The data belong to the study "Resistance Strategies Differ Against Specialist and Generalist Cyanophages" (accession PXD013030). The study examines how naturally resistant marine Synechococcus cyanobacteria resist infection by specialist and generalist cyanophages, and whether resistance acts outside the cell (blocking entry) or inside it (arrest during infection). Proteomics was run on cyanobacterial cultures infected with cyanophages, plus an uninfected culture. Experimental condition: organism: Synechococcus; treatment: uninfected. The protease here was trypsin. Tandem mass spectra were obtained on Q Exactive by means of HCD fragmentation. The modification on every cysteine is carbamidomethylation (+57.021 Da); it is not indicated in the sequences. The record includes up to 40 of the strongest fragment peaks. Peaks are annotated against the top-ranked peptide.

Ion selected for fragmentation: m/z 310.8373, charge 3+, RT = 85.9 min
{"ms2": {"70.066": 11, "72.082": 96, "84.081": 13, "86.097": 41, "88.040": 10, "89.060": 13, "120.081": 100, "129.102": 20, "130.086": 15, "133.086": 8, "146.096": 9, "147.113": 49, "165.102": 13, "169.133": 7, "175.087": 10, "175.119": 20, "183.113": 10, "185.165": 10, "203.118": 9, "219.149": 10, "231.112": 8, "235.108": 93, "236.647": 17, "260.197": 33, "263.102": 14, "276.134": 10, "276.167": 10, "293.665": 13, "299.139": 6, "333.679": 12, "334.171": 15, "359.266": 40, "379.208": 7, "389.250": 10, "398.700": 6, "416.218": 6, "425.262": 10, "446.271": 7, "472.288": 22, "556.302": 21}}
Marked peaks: 175.119 is y1, 425.262 is y3, 556.302 is y4, 416.218 is y6²⁺, 334.171 is y5-NH3²⁺, 219.149 is a2, 72.082 is V immonium, 86.097 is L/I immonium, 120.081 is F immonium
Rank 1: VFQMLHR [weak]
Observed mass: 929.490 Da